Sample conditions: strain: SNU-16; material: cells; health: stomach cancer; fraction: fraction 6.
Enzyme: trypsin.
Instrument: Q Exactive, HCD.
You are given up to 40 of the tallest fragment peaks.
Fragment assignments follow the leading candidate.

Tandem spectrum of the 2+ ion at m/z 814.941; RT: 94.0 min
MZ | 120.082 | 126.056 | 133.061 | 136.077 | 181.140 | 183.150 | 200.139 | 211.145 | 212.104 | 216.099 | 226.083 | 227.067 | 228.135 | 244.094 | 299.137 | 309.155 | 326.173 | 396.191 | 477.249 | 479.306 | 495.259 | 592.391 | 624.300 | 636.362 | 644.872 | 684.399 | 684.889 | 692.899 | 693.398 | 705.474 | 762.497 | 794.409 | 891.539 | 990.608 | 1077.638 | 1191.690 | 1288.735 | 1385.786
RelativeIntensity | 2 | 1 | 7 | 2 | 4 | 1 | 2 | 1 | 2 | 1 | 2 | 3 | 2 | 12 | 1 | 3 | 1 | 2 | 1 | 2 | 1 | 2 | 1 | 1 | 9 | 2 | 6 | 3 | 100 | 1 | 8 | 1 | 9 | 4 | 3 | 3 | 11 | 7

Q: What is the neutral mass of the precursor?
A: 1627.867 Da, from (m/z − 1.00728) × 2.

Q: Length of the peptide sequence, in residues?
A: It contains 15 residues.

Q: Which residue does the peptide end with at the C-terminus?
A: Arginine (R).

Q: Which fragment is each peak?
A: [(181.140, "y1"), (479.306, "y4"), (592.391, "y5"), (705.474, "y6"), (762.497, "y7"), (891.539, "y8"), (990.608, "y9"), (1077.638, "y10"), (1191.690, "y11"), (1288.735, "y12"), (644.872, "y12²⁺"), (1385.786, "y13"), (693.398, "y13²⁺"), (244.094, "b2"), (636.362, "y12-NH3²⁺"), (684.399, "y13-H2O²⁺"), (684.889, "y13-NH3²⁺"), (226.083, "b2-H2O"), (227.067, "b2-NH3"), (216.099, "a2"), (200.139, "int(LN-CO)"), (212.104, "int(PN)"), (228.135, "int(LN)"), (299.137, "int(PNS)"), (309.155, "int(PPN)"), (396.191, "int(PPNS)"), (495.259, "int(PPNSV)"), (624.300, "int(PPNSVE)")]

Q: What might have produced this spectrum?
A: DQPPNSVEGLLNALR(+6) (99%)

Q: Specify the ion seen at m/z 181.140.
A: That's y1 at m/z 181.140, in other words the last residue (R), charge 1+.

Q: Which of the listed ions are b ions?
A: b2.

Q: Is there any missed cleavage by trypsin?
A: Zero.

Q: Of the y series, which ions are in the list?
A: y1, y4, y5, y6, y7, y8, y9, y10, y11, y12 and y13.